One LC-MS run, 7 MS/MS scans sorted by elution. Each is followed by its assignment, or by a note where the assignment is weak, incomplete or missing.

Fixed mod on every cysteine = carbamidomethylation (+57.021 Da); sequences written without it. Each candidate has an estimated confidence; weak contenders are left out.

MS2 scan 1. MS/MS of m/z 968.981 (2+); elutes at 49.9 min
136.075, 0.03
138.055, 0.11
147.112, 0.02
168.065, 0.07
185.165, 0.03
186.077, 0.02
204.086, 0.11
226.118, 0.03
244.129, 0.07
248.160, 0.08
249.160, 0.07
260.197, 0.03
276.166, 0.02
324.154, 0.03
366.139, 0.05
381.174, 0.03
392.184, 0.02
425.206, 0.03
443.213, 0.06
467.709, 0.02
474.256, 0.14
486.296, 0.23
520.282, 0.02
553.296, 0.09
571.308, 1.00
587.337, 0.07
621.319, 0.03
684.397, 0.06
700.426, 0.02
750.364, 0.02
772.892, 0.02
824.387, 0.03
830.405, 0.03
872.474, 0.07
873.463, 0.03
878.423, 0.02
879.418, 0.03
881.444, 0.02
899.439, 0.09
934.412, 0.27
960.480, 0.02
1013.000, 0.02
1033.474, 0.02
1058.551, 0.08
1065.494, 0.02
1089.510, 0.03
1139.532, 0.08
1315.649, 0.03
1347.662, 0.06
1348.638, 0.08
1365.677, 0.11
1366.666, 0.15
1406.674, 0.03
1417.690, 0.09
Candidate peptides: {"YLDKTEQ[Deamidated]WSTLPPETK": "60%", "YLDKTEQWSTLPPETK picked at isotope +1": "35%"}
The extra dalton could be deamidation or an isotope peak.
Ions assigned, assuming the first: 136.075 Y immonium; 147.112 y1; 244.129 internal-DK; 248.160 y2; 249.160 a2; 324.154 internal-PPE; 392.184 b3; 425.206 internal-PPET; 474.256 y4; 520.282 b4; 553.296 y5-18; 571.308 y5; 621.319 b5; 684.397 y6; 750.364 b6; 872.474 y8; 879.418 b7; 960.480 p-17^2; 1058.551 y9; 1065.494 b8; 1348.638 b11-18; 1366.666 b11; 1417.690 y12

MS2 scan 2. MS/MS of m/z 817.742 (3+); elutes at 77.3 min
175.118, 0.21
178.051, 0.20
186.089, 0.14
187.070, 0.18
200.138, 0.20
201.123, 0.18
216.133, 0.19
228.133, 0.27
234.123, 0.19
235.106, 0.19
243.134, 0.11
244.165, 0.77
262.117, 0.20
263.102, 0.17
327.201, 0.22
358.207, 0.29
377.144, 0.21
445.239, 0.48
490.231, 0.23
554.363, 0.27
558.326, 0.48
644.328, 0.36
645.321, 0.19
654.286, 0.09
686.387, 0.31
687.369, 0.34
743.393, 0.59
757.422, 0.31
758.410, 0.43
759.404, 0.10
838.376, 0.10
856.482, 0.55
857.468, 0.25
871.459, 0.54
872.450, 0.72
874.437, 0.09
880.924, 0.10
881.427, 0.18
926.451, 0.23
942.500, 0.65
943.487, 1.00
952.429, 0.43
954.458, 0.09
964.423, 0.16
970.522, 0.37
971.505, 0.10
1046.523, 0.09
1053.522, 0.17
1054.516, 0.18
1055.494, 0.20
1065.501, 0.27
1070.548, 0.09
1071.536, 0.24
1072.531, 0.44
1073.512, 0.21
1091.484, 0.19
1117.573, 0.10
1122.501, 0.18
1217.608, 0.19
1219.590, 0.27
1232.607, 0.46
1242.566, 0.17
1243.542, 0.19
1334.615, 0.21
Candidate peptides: {"GESKLEVLNFDFQ[Deamidated]ANAQ[Deamidated]LSNPK": "65%", "GESKLEVLNFDFQ[Deamidated]AN[Deamidated]AQLSNPK": "20%", "GESKLEVLNFDFQANAQ[Deamidated]LSNPK picked at isotope +1": "5%"}
Protein: Apolipoprotein B-100 (APOB, P04114) | Protein's organism: Homo sapiens
Ions assigned, assuming the first: 186.089 internal-AN; 187.070 b2; 200.138 internal-LN-28; 201.123 internal-LS; 216.133 internal-SK; 228.133 internal-LN; 234.123 internal-NF-28; 235.106 internal-FD-28; 243.134 internal-LE; 244.165 y2; 262.117 internal-NF; 263.102 internal-FD; 327.201 internal-VLN; 358.207 y3; 377.144 internal-NFD; 445.239 y4; 490.231 internal-LNFD; 558.326 y5; 644.328 b6; 687.369 y6; 743.393 b7; 758.410 y7; 856.482 b8; 872.450 y8; 926.451 y9-17; 943.487 y9; 970.522 b9; 1054.516 y10-18; 1055.494 y10-17; 1072.531 y10; 1117.573 b10; 1219.590 y11; 1232.607 b11; 1334.615 y12

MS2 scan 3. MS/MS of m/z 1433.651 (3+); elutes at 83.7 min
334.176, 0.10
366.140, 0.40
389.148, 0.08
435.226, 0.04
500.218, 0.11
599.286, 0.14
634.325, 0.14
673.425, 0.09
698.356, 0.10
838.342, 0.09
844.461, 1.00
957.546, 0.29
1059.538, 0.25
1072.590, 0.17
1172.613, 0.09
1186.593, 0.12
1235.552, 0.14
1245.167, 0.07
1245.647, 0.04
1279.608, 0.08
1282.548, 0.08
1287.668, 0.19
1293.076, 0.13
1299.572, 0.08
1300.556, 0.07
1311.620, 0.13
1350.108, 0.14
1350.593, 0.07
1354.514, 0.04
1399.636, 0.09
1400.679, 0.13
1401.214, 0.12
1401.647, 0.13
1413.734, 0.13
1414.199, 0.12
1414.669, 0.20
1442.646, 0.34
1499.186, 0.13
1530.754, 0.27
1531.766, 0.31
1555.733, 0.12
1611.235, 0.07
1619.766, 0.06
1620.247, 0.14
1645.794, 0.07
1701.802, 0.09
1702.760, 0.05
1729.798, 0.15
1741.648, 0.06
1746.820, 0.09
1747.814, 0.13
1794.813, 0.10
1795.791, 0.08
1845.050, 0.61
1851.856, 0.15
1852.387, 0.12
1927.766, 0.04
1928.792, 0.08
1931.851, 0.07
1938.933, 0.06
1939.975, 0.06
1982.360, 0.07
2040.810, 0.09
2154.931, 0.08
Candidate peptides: unassigned

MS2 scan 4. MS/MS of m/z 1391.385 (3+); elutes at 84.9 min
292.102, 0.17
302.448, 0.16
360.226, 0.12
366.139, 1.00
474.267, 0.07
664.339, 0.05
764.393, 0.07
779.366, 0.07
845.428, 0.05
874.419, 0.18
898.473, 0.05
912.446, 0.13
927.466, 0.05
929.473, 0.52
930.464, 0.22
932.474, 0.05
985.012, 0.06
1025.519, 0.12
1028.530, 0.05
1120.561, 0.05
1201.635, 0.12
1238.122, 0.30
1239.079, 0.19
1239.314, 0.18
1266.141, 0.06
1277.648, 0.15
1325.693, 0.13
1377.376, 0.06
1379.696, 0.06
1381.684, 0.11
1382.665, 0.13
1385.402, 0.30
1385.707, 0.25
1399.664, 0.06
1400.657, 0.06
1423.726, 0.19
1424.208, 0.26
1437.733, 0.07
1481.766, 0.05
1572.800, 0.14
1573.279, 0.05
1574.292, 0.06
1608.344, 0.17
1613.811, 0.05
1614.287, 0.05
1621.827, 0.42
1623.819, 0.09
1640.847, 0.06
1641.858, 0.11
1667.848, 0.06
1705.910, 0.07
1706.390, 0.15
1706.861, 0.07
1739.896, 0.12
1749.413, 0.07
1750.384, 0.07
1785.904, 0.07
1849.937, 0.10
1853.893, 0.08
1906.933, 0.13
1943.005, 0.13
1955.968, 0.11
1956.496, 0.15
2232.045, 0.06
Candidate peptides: {"ILDDLSPRDQFNLIVFSTEATQWRPSLVPASAENVNK picked at isotope +1": "60%", "ILDDLSPRDQFNLIVFSTEATQ[Deamidated]WRPSLVPASAENVNK": "15%"}
Ions assigned, assuming the first: 360.226 y3; 474.267 y4; 764.393 b13^2; 898.473 y16^2; 912.446 y9-17; 929.473 y9; 1025.519 b9; 1028.530 y10; 1266.141 y23^2; 1325.693 y13; 1385.402 p-17^3; 1423.726 b24^2; 1621.827 b28^2; 1623.819 b14-17; 1640.847 b14; 1641.858 b14 M+1; 1705.910 b30^2; 1749.413 b31^2; 1906.933 y34-17^2; 1955.968 b35^2

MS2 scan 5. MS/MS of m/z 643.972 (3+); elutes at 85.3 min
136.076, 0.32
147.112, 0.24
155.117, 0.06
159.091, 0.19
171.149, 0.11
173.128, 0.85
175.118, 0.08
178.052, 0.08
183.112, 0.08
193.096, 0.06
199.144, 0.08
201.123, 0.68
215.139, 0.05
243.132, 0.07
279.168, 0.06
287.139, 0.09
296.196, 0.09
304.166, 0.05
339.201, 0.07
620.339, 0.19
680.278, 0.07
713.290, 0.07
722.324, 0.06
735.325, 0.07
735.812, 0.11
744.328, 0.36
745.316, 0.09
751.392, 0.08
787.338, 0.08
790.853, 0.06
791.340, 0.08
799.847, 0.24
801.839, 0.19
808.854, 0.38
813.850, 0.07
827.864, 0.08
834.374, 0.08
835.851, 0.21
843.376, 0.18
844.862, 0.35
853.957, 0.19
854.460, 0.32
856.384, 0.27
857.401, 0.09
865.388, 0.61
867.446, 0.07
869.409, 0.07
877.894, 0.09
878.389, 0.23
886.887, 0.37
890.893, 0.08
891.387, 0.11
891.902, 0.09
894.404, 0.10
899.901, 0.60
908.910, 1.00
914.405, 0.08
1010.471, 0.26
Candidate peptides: no confident match

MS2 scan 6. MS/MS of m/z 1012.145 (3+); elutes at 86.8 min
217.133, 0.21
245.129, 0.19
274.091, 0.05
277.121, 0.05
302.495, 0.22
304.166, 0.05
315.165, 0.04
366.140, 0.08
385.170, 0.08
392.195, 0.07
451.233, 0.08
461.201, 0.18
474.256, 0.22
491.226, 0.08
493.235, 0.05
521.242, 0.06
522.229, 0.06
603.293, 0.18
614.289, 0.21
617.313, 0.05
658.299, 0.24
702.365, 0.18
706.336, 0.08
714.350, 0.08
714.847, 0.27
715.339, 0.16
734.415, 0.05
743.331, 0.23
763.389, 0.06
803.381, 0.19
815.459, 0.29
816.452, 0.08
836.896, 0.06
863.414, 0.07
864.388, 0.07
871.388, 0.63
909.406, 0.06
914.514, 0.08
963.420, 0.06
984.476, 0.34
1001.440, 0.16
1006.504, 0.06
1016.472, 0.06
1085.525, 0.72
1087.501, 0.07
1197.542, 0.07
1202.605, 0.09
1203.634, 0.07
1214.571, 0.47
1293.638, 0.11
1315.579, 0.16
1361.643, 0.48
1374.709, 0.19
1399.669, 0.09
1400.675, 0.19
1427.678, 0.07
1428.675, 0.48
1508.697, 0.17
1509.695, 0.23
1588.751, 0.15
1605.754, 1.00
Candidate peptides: {"YDKNQ[Deamidated]DVHSINLPFFETLQEYFER picked at isotope +1": "80%", "YDKNQDVHSIN[Deamidated]LPFFETLQEYFER picked at isotope +1": "10%"}
Protein: Apolipoprotein B-100 (APOB, P04114) | Protein's organism: Homo sapiens
Ions assigned, assuming the first: 217.133 internal-PF-28; 245.129 internal-PF; 304.166 y2; 315.165 internal-SIN; 392.195 internal-PFF; 451.233 y3; 521.242 b4; 614.289 y4; 658.299 b11^2; 706.336 b12-17^2; 714.847 b12^2; 743.331 y5; 803.381 y12^2; 836.896 b14^2; 864.388 b7; 871.388 y6; 984.476 y7; 1001.440 b8; 1016.472 b17-18^2; 1085.525 y8; 1197.542 y9-17; 1214.571 y9; 1315.579 b11; 1361.643 y10; 1400.675 a12; 1428.675 b12; 1508.697 y11; 1509.695 y11 M+1; 1588.751 y12-17; 1605.754 y12

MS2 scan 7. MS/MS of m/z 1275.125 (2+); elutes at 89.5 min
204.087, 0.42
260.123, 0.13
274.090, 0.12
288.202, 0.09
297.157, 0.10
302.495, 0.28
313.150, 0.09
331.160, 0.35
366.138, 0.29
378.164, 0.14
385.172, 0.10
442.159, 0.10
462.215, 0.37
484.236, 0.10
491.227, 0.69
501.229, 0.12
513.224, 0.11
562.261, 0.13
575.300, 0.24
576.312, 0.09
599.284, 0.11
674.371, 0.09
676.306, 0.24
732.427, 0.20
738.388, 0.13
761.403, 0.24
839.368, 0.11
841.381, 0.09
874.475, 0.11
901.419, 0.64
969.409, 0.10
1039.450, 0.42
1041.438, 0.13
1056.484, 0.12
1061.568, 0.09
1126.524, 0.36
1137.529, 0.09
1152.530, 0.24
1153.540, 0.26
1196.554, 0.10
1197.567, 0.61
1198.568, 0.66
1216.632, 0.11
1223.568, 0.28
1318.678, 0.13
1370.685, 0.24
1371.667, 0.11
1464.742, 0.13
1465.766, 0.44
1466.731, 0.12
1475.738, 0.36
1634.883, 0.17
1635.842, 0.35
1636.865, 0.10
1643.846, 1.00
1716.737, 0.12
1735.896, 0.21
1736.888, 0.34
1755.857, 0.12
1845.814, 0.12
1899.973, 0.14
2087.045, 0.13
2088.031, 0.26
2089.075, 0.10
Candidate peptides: {"STAAMSTYTGIFTDQ[Deamidated]VLSVLKGEE": "50%", "STAAMSTYTGIFTDQVLSVLKGEE picked at isotope +1": "30%"}
The extra dalton could be deamidation or an isotope peak.
Ions assigned, assuming the first: 260.123 b3; 313.150 b4-18; 331.160 b4; 462.215 y4; 575.300 y5; 674.371 y6; 761.403 y7; 874.475 y8; 1318.678 y12; 1635.842 y15; 1736.888 y16; 1899.973 y17; 2088.031 b20

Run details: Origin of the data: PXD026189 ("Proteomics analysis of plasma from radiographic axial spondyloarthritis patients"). Sample organism: Homo sapiens. Sample conditions: material: depleted plasma; treatment: adalimumab; clinical group: axial spondyloarthritis, non-responder. The peptides come from proteins digested with trypsin. The mass spectrometer used for acquisition was Q Exactive HF.